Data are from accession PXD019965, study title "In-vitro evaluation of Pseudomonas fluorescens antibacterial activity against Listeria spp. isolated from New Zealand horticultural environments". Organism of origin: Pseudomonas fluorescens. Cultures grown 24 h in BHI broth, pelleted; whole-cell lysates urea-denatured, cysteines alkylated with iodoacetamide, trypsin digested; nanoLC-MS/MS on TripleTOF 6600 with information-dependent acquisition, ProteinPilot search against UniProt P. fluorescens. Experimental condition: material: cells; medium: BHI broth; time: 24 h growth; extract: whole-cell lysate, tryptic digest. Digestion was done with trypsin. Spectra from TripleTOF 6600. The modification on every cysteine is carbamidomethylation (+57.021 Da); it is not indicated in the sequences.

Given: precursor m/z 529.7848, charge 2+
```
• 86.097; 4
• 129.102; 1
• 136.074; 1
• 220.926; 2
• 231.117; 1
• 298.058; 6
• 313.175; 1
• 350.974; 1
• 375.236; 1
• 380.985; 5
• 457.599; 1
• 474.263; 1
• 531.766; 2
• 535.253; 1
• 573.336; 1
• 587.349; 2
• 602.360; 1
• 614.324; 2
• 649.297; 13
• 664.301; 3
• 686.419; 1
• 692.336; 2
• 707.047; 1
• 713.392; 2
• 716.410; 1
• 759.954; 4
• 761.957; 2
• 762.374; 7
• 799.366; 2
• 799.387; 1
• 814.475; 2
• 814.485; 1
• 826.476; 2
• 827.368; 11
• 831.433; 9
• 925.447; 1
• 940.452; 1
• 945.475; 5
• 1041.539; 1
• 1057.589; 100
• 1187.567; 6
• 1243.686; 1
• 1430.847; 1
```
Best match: LNDNNISLR
Probability correct: 0.90
PTMs: none | Formula: C43H75N15O16 | Calculated mass: 1057.5516 Da | Matched intensity: 10% | Bonds covered: 5 of 8 | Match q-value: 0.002 | Residues the ladder does not order: N5-I6, S7-R9
Ion assignments: 375.236 [y3 +SLR], 602.360 [y5 +NI], 716.410 [y6 +N], 831.433 [y7 +D], 945.475 [y8 +N], 86.097 [imm. L/I]
Likely also present: SQREYYLNEQMK/3 at m/z 530.25, with 535.253 [y4], 649.297 [y5], 664.301 [b5], 827.368 [b6], 925.447 [y7], 940.452 [b7]